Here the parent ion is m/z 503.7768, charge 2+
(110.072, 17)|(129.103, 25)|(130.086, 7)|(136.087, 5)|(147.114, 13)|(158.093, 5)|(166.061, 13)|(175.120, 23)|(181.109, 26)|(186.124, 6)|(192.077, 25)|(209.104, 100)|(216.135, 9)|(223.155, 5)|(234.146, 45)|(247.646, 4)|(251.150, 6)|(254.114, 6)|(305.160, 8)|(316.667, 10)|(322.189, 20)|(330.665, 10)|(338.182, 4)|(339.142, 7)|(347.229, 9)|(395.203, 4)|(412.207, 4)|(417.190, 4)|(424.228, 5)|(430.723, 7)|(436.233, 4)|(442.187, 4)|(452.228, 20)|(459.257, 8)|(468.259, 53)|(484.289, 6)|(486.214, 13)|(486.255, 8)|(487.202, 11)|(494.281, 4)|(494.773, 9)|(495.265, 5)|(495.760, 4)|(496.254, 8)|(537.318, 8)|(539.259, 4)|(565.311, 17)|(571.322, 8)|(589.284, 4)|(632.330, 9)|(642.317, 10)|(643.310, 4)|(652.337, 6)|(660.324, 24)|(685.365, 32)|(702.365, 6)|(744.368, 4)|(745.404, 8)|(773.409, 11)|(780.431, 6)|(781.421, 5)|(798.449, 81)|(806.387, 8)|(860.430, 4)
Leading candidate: AHLNSHISK
How sure: 0.99
Formula: C43H71N15O13 | Monoisotopic mass: 1005.5356 Da | Intensity explained: 70% | Bond coverage: 8 of 8 | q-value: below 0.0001
Annotation: y1 (147.114) | y2 (234.146) | y3 (347.229) | y4 (484.289) | y5 (571.322) | y6 (685.365) | y7 (798.449) | y8^2 (468.259) | b2 (209.104) | b3 (322.189) | b4 (436.233) | b6 (660.324) | b6^2 (330.665) | b7 (773.409) | b8^2 (430.723) | y1-H2O (129.103) | y1-NH3 (130.086) | y2-H2O (216.135) | y7-NH3 (781.421) | y8-H2O^2 (459.257) | b6-H2O (642.317) | a2 (181.109) | a6 (632.330) | parent-H2O^2 (494.773) | parent-NH3^2 (495.265) | int. HL-CO (223.155) | int. HL (251.150) | int. SHI (338.182) | int. NSH (339.142) | int. HLNS (452.228) | Imm-H (110.072)

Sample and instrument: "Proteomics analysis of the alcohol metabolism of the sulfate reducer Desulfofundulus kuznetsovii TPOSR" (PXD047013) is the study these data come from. Taxonomy: Desulfofundulus sp. TPOSR. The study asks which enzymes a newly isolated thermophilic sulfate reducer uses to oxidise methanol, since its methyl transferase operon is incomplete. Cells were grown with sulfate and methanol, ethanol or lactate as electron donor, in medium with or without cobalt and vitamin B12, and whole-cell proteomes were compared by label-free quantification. Sample details: strain: TPOSR (DSM 110707); genome: GCF_011393055.1; material: cells; treatment: lactate (20 mM) as electron donor; time: mid-exponential phase. Peptides were generated by digestion with trypsin. How were the spectra acquired? On Orbitrap Exploris 480, using HCD.